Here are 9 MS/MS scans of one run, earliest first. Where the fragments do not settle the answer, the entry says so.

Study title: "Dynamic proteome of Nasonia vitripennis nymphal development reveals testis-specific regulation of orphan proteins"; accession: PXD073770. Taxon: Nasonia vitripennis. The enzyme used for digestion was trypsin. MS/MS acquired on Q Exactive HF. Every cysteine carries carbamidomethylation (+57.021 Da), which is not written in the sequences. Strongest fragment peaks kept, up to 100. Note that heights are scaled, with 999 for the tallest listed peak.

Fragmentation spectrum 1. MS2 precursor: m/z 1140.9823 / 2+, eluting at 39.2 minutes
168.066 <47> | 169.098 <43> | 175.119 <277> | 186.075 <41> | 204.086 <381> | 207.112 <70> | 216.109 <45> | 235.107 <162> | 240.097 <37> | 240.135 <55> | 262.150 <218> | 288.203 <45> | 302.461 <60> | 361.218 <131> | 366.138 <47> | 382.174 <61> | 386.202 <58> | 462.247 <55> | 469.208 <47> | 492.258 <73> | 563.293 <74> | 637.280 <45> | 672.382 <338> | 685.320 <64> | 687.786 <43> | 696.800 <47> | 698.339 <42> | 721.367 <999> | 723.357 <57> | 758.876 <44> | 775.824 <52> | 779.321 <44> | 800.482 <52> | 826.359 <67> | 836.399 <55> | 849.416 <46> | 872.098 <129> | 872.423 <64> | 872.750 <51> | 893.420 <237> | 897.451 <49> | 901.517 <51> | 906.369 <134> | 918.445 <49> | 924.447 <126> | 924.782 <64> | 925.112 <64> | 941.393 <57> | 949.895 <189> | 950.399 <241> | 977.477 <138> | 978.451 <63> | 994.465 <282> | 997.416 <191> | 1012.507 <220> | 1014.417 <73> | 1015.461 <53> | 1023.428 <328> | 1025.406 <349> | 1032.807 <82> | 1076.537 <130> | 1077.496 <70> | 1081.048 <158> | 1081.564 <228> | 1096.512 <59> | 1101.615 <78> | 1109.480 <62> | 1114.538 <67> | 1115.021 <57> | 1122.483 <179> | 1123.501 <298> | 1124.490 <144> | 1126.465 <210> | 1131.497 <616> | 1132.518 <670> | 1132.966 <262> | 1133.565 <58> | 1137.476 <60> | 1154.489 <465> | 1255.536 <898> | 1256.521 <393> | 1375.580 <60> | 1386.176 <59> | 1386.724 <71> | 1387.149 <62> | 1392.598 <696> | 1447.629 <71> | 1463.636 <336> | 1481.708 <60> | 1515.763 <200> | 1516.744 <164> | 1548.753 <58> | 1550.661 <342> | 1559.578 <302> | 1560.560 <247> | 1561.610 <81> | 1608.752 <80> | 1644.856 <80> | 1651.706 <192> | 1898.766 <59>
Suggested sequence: AYFSCTSAHTCTGDGTAMVSR at M+1
Posterior probability: 99%
Mods: only the fixed ones
Formula: C92H142N28O34S3
Precursor neutral mass: 2279.950 Da (M+1 peak)
Order not shown by the fragments: A1-Y2, G15-T16
Fragment ions: {"175.119": "y1", "262.150": "y2", "361.218": "y3", "492.258": "y4", "563.293": "y5", "721.367": "y7", "836.399": "y8", "893.420": "y9", "994.465": "y10", "1154.489": "y11", "1255.536": "y12", "1392.598": "y13", "696.800": "y13(2+)", "1463.636": "y14", "1550.661": "y15", "775.824": "y15(2+)", "1651.706": "y16", "826.359": "y16(2+)", "906.369": "y17(2+)", "1898.766": "y18", "949.895": "y18(2+)", "1023.428": "y19(2+)", "235.107": "b2", "382.174": "b3", "469.208": "b4", "1025.406": "b9", "1126.465": "b10", "1559.578": "b14", "1137.476": "y11-NH3", "1375.580": "y13-NH3", "687.786": "y13-H2O(2+)", "941.393": "y18-NH3(2+)", "1014.417": "y19-H2O(2+)", "207.112": "a2", "997.416": "a9", "950.399": "y18(2+) isotope"}

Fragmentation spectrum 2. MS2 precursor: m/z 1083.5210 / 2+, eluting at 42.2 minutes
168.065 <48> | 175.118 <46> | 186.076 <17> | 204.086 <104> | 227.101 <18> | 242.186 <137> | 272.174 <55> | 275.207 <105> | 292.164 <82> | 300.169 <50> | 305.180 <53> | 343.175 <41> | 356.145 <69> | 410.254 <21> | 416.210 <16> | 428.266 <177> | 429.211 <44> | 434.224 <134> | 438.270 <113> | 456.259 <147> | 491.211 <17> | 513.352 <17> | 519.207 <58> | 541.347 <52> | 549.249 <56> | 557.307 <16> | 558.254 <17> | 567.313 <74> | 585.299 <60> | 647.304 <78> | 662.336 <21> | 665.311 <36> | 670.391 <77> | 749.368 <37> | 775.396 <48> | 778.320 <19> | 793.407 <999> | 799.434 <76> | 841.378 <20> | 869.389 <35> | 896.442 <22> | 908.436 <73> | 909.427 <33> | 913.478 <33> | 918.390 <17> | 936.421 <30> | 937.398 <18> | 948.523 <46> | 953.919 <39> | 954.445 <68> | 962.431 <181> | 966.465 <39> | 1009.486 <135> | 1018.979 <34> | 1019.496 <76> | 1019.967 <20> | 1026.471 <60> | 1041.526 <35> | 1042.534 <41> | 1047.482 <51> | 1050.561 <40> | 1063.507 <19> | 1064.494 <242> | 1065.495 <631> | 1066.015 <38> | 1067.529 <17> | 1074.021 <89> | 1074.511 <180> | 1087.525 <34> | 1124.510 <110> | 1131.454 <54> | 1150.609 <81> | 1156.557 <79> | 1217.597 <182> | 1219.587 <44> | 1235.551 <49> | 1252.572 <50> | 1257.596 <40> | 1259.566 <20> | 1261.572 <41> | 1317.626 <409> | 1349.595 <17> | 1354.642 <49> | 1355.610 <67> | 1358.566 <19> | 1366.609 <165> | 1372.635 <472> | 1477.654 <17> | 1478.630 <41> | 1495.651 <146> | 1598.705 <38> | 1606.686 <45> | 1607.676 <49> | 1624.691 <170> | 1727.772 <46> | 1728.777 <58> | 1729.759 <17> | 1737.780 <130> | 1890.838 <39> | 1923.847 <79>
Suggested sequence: IKWLEENQDTDPEEYKK at M+1
Posterior probability: 99%
Mods: none
Formula: C96H145N23O34
Precursor neutral mass: 2165.027 Da (M+1 peak)
Order not shown by the fragments: P12-E13
Fragment ions: {"275.207": "y2", "438.270": "y3", "567.313": "y4", "793.407": "y6", "908.436": "y7", "1009.486": "y8", "1124.510": "y9", "1252.572": "y10", "1366.609": "y11", "1495.651": "y12", "1624.691": "y13", "1737.780": "y14", "869.389": "y14(2+)", "1923.847": "y15", "962.431": "y15(2+)", "1026.471": "y16(2+)", "242.186": "b2", "428.266": "b3", "541.347": "b4", "670.391": "b5", "799.434": "b6", "913.478": "b7", "1041.526": "b8", "1156.557": "b9", "1257.596": "b10", "1372.635": "b11", "1727.772": "b14", "1890.838": "b15", "775.396": "y6-H2O", "1235.551": "y10-NH3", "1349.595": "y11-NH3", "1477.654": "y12-H2O", "1478.630": "y12-NH3", "1606.686": "y13-H2O", "1607.676": "y13-NH3", "953.919": "y15-NH3(2+)", "410.254": "b3-H2O", "896.442": "b7-NH3", "1355.610": "b11-NH3", "937.398": "b15-NH3(2+)", "513.352": "a4", "1074.021": "p-H2O(2+)", "1074.511": "p-NH3(2+)", "227.101": "internal PE", "272.174": "internal WL-CO", "292.164": "internal YK", "300.169": "internal WL", "356.145": "internal PEE", "429.211": "internal WLE", "519.207": "internal PEEY", "557.307": "internal KWLE", "558.254": "internal WLEE", "647.304": "internal PEEYK", "1042.534": "b8 isotope", "1728.777": "b14 isotope"}

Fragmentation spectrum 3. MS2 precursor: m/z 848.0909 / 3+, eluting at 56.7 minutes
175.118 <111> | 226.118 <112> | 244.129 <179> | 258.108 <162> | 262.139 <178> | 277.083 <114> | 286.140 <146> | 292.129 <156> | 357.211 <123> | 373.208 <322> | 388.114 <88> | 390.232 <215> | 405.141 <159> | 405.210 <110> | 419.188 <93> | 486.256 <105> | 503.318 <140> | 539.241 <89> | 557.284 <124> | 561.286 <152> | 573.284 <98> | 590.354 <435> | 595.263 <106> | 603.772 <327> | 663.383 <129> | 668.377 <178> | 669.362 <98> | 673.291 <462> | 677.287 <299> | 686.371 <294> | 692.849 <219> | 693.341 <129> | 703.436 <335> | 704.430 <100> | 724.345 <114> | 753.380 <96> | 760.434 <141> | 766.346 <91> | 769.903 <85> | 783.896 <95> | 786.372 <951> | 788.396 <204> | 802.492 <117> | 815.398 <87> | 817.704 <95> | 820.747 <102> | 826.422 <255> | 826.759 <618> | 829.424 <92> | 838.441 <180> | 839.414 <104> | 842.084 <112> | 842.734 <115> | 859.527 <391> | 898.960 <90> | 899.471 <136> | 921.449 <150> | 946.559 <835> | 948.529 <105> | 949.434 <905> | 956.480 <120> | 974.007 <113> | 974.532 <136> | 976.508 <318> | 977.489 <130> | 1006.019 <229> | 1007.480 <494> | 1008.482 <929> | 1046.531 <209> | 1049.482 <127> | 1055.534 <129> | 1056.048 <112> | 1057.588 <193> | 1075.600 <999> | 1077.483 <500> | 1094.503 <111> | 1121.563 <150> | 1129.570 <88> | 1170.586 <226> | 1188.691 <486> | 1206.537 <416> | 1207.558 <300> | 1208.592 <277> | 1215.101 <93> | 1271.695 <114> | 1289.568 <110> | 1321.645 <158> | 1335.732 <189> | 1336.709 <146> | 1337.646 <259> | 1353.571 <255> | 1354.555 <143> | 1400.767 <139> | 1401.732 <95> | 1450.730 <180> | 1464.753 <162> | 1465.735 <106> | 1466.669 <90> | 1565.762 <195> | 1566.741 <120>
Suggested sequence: TREGNDLYQEM(ox)IESGVISLKDK at M+1
Posterior probability: 99%
Mods: oxidation on M11
Formula: C107H177N29O40S
Precursor neutral mass: 2541.251 Da (M+1 peak)
Order not shown by the fragments: T1-D6, D21-K22
Fragment ions: {"262.139": "y2", "390.232": "y3", "503.318": "y4", "590.354": "y5", "703.436": "y6", "802.492": "y7", "859.527": "y8", "946.559": "y9", "1075.600": "y10", "1188.691": "y11", "1335.732": "y12", "1464.753": "y13", "673.291": "b6", "786.372": "b7", "949.434": "b8", "1077.483": "b9", "1206.537": "b10", "603.772": "b10(2+)", "1353.571": "b11", "677.287": "b11(2+)", "1466.669": "b12", "244.129": "y2-H2O", "373.208": "y3-NH3", "1057.588": "y10-H2O", "1400.767": "y13-CH4SO", "788.396": "y14-NH3(2+)", "595.263": "b10-NH3(2+)", "1289.568": "b11-CH4SO", "826.422": "p-CH4SO(3+)", "842.084": "p-NH3(3+)", "258.108": "internal QE", "277.083": "internal EM(ox)", "292.129": "internal YQ", "357.211": "internal LKD", "405.141": "internal QEM(ox)", "405.210": "internal LYQ", "826.759": "p-CH4SO(3+) isotope"}

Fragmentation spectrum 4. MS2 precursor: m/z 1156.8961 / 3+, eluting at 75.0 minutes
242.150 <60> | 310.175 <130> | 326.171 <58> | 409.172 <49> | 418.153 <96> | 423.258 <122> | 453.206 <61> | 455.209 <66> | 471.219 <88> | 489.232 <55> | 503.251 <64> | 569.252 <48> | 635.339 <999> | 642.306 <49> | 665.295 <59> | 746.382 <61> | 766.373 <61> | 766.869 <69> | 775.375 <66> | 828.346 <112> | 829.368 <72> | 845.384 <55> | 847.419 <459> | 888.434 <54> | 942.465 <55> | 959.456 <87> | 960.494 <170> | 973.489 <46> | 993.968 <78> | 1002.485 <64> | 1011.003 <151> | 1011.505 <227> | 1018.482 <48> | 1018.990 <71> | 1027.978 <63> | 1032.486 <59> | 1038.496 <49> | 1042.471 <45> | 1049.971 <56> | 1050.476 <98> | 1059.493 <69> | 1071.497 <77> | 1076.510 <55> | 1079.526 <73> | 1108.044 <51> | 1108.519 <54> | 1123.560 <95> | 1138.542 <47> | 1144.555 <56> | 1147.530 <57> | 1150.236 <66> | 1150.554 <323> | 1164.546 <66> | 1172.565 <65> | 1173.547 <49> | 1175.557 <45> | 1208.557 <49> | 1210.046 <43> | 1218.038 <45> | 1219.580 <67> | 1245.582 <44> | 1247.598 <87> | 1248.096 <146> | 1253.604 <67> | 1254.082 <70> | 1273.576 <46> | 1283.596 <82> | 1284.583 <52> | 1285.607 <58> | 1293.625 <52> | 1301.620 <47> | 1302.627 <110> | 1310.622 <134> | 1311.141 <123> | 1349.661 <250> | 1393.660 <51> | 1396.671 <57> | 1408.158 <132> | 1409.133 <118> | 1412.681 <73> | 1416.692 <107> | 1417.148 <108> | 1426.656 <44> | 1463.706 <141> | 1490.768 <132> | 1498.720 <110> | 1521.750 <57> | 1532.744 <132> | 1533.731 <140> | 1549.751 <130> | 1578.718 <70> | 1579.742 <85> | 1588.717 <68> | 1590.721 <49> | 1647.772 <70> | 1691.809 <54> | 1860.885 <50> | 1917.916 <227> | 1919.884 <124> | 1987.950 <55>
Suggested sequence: QIDNPNYKGPWVHPEIDNPEYLPDPDLYK at M+2
Posterior probability: 99%
Mods: none
Formula: C160H228N38O49
Precursor neutral mass: 3467.666 Da (M+2 peak)
Order not shown by the fragments: Q1-I2, D3-N4, P5-Y7, G9-V12, P14-E15, P23-D24, P25-D26, Y28-K29
Fragment ions: {"310.175": "y2", "423.258": "y3", "635.339": "y5", "847.419": "y7", "960.494": "y8", "1123.560": "y9", "1349.661": "y11", "1463.706": "y12", "1578.718": "y13", "1691.809": "y14", "1917.916": "y16", "959.456": "y16(2+)", "1027.978": "y17(2+)", "1247.598": "y21(2+)", "1498.720": "y25(2+)", "242.150": "b2", "471.219": "b4", "845.384": "b7", "973.489": "b8", "1412.681": "b12", "1549.751": "b13", "775.375": "b13(2+)", "888.434": "b15(2+)", "1002.485": "b17(2+)", "1059.493": "b18(2+)", "1108.044": "b19(2+)", "1172.565": "b20(2+)", "1254.082": "b21(2+)", "1310.622": "b22(2+)", "1416.692": "b24(2+)", "1018.990": "y17-H2O(2+)", "1302.627": "y22-H2O(2+)", "453.206": "b4-H2O", "665.295": "b6-NH3", "828.346": "b7-NH3", "1532.744": "b13-NH3", "766.373": "b13-H2O(2+)", "766.869": "b13-NH3(2+)", "993.968": "b17-NH3(2+)", "1245.582": "b21-NH3(2+)", "1301.620": "b22-H2O(2+)", "1408.158": "b24-NH3(2+)", "1521.750": "a13", "1150.236": "p-H2O(3+)", "1150.554": "p-NH3(3+)", "326.171": "internal LPD", "455.209": "internal PEID", "489.232": "internal YLPD", "503.251": "internal PEYL", "569.252": "internal PEIDN", "1248.096": "y21(2+) isotope"}

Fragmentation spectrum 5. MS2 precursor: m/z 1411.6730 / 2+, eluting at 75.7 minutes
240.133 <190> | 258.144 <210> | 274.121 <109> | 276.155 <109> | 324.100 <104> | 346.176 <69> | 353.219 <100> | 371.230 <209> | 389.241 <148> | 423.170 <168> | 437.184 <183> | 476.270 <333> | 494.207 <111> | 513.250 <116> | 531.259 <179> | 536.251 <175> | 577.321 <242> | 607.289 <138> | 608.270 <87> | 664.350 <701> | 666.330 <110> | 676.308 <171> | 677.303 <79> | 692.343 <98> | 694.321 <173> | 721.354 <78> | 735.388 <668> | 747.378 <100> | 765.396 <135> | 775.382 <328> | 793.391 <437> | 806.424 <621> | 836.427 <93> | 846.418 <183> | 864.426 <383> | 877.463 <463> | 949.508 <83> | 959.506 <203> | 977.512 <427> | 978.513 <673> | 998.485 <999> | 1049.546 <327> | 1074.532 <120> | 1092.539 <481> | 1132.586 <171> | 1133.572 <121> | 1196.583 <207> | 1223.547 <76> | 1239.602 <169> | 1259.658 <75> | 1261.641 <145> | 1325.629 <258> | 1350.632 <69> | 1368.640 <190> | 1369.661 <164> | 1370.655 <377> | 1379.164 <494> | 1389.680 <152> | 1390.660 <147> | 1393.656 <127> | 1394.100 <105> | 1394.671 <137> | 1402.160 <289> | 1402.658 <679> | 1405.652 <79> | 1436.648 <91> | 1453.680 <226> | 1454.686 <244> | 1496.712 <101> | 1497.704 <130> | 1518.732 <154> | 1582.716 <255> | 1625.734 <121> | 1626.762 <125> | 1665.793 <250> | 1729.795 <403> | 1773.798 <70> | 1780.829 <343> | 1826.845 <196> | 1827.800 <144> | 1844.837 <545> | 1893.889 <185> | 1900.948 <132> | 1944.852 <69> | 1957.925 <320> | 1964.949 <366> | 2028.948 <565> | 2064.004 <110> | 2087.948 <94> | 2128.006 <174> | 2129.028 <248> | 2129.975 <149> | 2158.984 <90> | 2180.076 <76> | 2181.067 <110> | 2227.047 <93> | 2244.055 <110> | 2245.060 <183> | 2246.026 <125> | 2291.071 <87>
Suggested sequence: EKLCYVALDFEQEM(ox)ATAAASTSLEK at M+1
Posterior probability: 99%
Mods: oxidation on M14
Formula: C121H193N29O44S2
Precursor neutral mass: 2821.331 Da (M+1 peak)
Order not shown by the fragments: E1-K2, E24-K25
Fragment ions: {"276.155": "y2", "389.241": "y3", "476.270": "y4", "577.321": "y5", "664.350": "y6", "735.388": "y7", "806.424": "y8", "877.463": "y9", "978.513": "y10", "1049.546": "y11", "1196.583": "y12", "1325.629": "y13", "1453.680": "y14", "1582.716": "y15", "1729.795": "y16", "1844.837": "y17", "1957.925": "y18", "2028.948": "y19", "2128.006": "y20", "2291.071": "y21", "258.144": "b2", "371.230": "b3", "531.259": "b4", "694.321": "b5", "793.391": "b6", "864.426": "b7", "977.512": "b8", "1092.539": "b9", "1239.602": "b10", "1368.640": "b11", "1496.712": "b12", "1625.734": "b13", "1944.852": "b16", "1132.586": "y12-CH4SO", "1389.680": "y14-CH4SO", "1436.648": "y14-NH3", "1518.732": "y15-CH4SO", "1665.793": "y16-CH4SO", "1780.829": "y17-CH4SO", "1827.800": "y17-NH3", "1964.949": "y19-CH4SO", "2064.004": "y20-CH4SO", "240.133": "b2-H2O", "353.219": "b3-H2O", "513.250": "b4-H2O", "676.308": "b5-H2O", "677.303": "b5-NH3", "775.382": "b6-H2O", "846.418": "b7-H2O", "959.506": "b8-H2O", "1074.532": "b9-H2O", "1350.632": "b11-H2O", "666.330": "a5", "765.396": "a6", "836.427": "a7", "1379.164": "p-CH4SO(2+)", "1402.160": "p-H2O(2+)", "1402.658": "p-NH3(2+)", "274.121": "internal LC", "324.100": "internal CY", "423.170": "internal CYV", "437.184": "internal LCY", "494.207": "internal CYVA", "536.251": "internal LCYV", "1454.686": "y14 isotope", "1497.704": "b12 isotope"}

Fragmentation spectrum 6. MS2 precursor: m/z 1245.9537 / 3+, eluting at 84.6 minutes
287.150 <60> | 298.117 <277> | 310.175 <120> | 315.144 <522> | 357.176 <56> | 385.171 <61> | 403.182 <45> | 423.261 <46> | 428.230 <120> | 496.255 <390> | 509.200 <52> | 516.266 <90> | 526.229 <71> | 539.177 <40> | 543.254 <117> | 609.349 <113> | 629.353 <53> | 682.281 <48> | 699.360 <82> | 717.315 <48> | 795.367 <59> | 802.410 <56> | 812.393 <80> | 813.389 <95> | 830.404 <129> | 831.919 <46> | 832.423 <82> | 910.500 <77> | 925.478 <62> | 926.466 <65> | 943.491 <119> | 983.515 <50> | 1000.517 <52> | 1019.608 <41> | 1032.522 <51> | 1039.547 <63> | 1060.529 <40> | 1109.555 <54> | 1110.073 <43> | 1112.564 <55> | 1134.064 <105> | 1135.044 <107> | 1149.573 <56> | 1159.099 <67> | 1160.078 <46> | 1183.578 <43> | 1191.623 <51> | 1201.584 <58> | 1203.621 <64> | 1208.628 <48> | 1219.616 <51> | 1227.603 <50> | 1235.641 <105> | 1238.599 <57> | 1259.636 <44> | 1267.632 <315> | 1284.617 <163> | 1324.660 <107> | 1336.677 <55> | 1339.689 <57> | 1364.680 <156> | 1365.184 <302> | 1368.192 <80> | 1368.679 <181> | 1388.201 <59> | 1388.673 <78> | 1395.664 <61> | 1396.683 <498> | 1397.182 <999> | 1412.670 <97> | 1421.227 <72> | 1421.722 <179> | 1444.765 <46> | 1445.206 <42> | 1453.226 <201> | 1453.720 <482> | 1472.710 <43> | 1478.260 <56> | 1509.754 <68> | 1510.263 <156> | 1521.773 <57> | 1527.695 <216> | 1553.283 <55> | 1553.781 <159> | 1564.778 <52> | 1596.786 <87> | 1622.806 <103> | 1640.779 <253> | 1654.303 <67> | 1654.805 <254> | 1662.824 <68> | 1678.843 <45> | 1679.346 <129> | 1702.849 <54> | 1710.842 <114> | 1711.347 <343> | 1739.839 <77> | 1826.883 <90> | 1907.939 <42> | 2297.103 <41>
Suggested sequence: WQLDSSLIGSNPGLGFRPM(ox)PPESNVESTLIWYK at M+1
Posterior probability: 55%
Alternatives: WQLDSSLIGSN(deam)PGLGFRPM(ox)PPESNVESTLIWYK, probability 40%
Deamidation and a 13C precursor both add about 1 Da.
Precursor neutral mass: 3734.839 Da (M+1 peak)
Fragment ions, taking the likeliest candidate: {"310.175": "y2", "496.255": "y3", "609.349": "y4", "910.500": "y7", "1039.547": "y8", "1339.689": "y11", "1662.824": "y14", "831.919": "y14(2+)", "1267.632": "y22(2+)", "1324.660": "y23(2+)", "1368.192": "y24(2+)", "1396.683": "y25(2+)", "1453.226": "y26(2+)", "1509.754": "y27(2+)", "1553.283": "y28(2+)", "1596.786": "y29(2+)", "1654.303": "y30(2+)", "1710.842": "y31(2+)", "315.144": "b2", "428.230": "b3", "543.254": "b4", "717.315": "b6", "830.404": "b7", "943.491": "b8", "1000.517": "b9", "1201.584": "b11", "1134.064": "b21(2+)", "1235.641": "y10-NH3", "1364.680": "y25-CH4SO(2+)", "1421.227": "y26-CH4SO(2+)", "298.117": "b2-NH3", "526.229": "b4-NH3", "812.393": "b7-H2O", "813.389": "b7-NH3", "925.478": "b8-H2O", "926.466": "b8-NH3", "1183.578": "b11-H2O", "1654.805": "b16-H2O", "1907.939": "b18-H2O", "287.150": "a2", "802.410": "a7", "357.176": "internal QLD", "403.182": "internal LDSS", "832.423": "y14(2+) isotope", "1365.184": "y25-CH4SO(2+) isotope", "1397.182": "y25(2+) isotope", "1421.722": "y26-CH4SO(2+) isotope", "1453.720": "y26(2+) isotope", "1510.263": "y27(2+) isotope", "1553.781": "y28(2+) isotope", "1711.347": "y31(2+) isotope"}

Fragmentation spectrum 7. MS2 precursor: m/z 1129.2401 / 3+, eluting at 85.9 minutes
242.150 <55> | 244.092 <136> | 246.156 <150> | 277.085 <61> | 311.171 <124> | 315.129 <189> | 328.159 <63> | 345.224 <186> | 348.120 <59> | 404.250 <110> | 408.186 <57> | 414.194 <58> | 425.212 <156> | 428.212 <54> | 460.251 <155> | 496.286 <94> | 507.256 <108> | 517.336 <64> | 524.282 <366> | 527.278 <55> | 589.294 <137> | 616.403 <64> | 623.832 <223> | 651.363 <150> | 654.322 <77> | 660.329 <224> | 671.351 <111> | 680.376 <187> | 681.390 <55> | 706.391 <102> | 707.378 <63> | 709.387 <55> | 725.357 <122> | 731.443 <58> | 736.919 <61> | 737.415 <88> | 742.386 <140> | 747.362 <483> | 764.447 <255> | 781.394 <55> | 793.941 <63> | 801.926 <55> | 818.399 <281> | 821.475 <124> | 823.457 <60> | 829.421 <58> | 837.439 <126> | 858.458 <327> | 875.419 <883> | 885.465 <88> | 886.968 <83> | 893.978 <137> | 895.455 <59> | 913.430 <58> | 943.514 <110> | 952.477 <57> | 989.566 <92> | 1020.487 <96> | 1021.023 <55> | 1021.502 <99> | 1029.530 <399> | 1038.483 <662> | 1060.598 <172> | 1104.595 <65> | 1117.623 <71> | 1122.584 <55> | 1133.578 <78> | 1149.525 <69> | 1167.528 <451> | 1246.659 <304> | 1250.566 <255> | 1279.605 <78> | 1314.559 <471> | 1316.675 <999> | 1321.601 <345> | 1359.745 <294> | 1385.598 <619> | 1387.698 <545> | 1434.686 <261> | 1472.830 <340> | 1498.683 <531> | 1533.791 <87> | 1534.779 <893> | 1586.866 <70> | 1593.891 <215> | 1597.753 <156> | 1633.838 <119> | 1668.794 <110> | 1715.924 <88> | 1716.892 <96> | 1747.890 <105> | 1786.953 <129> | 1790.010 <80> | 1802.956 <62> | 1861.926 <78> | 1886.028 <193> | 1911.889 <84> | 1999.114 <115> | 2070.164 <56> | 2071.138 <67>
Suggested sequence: ILGVHMIGPAAGELINEAVLAM(ox)EYGASAEDVAR at M+2
Posterior probability: 99%
Mods: oxidation on M22
Formula: C147H239N39O48S2
Precursor neutral mass: 3384.698 Da (M+2 peak)
Order not shown by the fragments: I1-M6, P9-A10, A32-R33
Fragment ions: {"246.156": "y2", "345.224": "y3", "460.251": "y4", "589.294": "y5", "660.329": "y6", "747.362": "y7", "818.399": "y8", "875.419": "y9", "1038.483": "y10", "1167.528": "y11", "1314.559": "y12", "1385.598": "y13", "1498.683": "y14", "1597.753": "y15", "1668.794": "y16", "1911.889": "y18", "651.363": "b6", "764.447": "b7", "821.475": "b8", "989.566": "b10", "1060.598": "b11", "1117.623": "b12", "1246.659": "b13", "623.832": "b13(2+)", "1359.745": "b14", "680.376": "b14(2+)", "1472.830": "b15", "736.919": "b15(2+)", "1586.866": "b16", "793.941": "b16(2+)", "1715.924": "b17", "858.458": "b17(2+)", "1786.953": "b18", "893.978": "b18(2+)", "1886.028": "b19", "943.514": "b19(2+)", "1999.114": "b20", "2070.164": "b21", "1020.487": "y10-H2O", "1149.525": "y11-H2O", "1250.566": "y12-CH4SO", "1321.601": "y13-CH4SO", "1434.686": "y14-CH4SO", "885.465": "b18-NH3(2+)", "244.092": "internal NE", "277.085": "internal M(ox)E", "315.129": "internal NEA", "348.120": "internal AM(ox)E", "428.212": "internal INEA", "737.415": "b15(2+) isotope"}

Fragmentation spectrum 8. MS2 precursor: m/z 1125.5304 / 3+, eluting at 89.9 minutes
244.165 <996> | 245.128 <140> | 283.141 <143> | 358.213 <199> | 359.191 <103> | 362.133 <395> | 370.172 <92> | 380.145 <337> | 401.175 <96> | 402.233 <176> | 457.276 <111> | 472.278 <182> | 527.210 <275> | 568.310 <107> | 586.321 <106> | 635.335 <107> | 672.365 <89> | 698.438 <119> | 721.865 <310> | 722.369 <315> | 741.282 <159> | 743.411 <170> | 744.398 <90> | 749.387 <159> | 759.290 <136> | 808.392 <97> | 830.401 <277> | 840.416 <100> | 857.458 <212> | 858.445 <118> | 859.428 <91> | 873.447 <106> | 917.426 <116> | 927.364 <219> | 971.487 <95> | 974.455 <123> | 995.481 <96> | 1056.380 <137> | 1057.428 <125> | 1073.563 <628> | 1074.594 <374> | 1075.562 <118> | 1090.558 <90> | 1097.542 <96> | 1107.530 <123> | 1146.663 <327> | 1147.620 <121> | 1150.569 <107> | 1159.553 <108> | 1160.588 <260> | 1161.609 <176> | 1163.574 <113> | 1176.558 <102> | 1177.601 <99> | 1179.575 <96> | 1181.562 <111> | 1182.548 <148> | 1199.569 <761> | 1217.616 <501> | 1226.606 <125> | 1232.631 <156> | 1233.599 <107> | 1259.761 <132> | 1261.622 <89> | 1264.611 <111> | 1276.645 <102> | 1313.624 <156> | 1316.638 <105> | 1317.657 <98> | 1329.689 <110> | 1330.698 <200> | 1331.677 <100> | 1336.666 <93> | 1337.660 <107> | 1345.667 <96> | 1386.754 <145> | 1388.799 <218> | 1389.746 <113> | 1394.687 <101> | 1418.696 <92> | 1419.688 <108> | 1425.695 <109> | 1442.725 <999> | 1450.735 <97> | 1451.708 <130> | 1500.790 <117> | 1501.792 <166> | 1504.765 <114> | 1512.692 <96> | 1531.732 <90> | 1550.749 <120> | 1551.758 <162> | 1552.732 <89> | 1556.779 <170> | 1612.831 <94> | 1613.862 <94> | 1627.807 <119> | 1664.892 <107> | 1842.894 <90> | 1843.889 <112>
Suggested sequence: DTYFMTWEPFIVSQANPQGSPNLNLYDPK at M+2
Posterior probability: 75%
Alternatives: DTYFMTWEPFIVSQ(deam)ANPQGSPNLNLYDPK at M+1, probability 15%
Deamidation and a 13C precursor both add about 1 Da.
Precursor neutral mass: 3373.569 Da (M+2 peak)
Fragment ions, taking the likeliest candidate: {"244.165": "y2", "359.191": "y3", "635.335": "y5", "749.387": "y6", "1073.563": "y9", "1160.588": "y10", "1217.616": "y11", "1345.667": "y12", "1442.725": "y13", "721.865": "y13(2+)", "1556.779": "y14", "1627.807": "y15", "1842.894": "y17", "971.487": "y18(2+)", "380.145": "b3", "527.210": "b4", "759.290": "b6", "1425.695": "y13-NH3", "362.133": "b3-H2O", "741.282": "b6-H2O", "927.364": "b7-H2O", "1512.692": "b12-H2O", "283.141": "internal ANP", "358.213": "internal PFI", "370.172": "internal PQGS", "401.175": "internal SQAN", "722.369": "y13(2+) isotope", "1843.889": "y17 isotope"}

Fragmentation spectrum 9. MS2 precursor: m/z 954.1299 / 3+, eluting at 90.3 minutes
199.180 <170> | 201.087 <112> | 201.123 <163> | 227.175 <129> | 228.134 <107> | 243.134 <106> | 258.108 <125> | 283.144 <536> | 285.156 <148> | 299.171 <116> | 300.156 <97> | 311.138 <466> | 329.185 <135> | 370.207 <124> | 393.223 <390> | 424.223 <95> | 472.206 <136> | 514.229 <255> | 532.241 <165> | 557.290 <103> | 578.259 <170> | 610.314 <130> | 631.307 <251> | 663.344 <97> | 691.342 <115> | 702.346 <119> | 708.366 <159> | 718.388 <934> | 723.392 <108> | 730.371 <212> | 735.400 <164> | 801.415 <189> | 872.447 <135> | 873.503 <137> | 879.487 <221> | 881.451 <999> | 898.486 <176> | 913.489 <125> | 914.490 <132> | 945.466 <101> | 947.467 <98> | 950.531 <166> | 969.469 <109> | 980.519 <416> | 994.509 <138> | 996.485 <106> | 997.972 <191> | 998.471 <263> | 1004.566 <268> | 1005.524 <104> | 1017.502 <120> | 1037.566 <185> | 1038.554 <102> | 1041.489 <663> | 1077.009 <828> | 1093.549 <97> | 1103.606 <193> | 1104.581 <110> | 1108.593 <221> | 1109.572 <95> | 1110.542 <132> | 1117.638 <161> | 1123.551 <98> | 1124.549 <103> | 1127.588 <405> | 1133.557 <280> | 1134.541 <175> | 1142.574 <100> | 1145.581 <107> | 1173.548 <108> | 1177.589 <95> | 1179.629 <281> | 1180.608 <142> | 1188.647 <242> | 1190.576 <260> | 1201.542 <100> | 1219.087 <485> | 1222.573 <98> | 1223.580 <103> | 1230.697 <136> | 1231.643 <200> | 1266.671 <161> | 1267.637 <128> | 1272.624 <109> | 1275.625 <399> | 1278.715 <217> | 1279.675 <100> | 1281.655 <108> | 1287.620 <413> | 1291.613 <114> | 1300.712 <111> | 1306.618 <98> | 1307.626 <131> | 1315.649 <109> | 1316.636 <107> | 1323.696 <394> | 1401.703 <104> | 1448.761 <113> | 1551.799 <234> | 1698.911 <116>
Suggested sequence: none found
Precursor neutral mass: 2859.368 Da